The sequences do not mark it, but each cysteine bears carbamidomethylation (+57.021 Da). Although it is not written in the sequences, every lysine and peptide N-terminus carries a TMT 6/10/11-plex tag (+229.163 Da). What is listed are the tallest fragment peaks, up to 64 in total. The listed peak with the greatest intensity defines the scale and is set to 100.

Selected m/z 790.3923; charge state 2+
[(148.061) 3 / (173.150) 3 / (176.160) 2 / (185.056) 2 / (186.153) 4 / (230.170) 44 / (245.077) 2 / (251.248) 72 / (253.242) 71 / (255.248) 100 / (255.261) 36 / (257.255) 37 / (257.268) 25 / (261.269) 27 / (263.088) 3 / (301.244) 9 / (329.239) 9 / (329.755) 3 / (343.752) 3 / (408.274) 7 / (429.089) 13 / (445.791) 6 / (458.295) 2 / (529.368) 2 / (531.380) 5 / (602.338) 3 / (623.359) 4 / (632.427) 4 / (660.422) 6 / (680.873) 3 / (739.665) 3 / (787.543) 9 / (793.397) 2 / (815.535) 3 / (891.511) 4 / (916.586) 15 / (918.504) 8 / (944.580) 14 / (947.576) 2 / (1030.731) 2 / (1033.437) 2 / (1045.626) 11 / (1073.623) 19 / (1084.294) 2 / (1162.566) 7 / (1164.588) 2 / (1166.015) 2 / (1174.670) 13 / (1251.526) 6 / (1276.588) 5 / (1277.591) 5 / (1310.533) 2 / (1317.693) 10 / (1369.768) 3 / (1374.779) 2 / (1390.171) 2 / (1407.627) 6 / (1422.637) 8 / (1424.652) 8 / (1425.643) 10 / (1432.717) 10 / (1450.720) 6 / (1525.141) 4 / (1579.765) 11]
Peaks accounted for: 148.061 = y1, 263.088 = y2, 329.239 = b1, 815.535 = b3, 944.580 = b4, 1073.623 = b5, 1317.693 = b7, 1432.717 = b8, 245.077 = y2-H2O, 301.244 = a1, 787.543 = a3, 916.586 = a4, 1045.626 = a5, 1579.765 = precursor, 230.170 = intact tag
Likeliest peptide: VKEEEEDDE - 0.90
Monoisotopic mass: 1578.7667 Da
Intensity explained: 24%
Backbone bonds with an ion: 6 of 8
Protein: Nucleolar protein 58 (A0A3Q2CV37)
Species: Cyprinodon variegatus

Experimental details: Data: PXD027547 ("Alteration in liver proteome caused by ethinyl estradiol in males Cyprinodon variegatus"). The sample was sourced from Cyprinodon variegatus. The sample: run type: fraction series; material: liver; sex: male; TMT mix: 5 ethinyl estradiol 100 ng/L pools and 5 solvent control (DMSO) pools; time: 7 days exposure. Digestion protease: trypsin. Source instrument: LTQ Orbitrap Elite.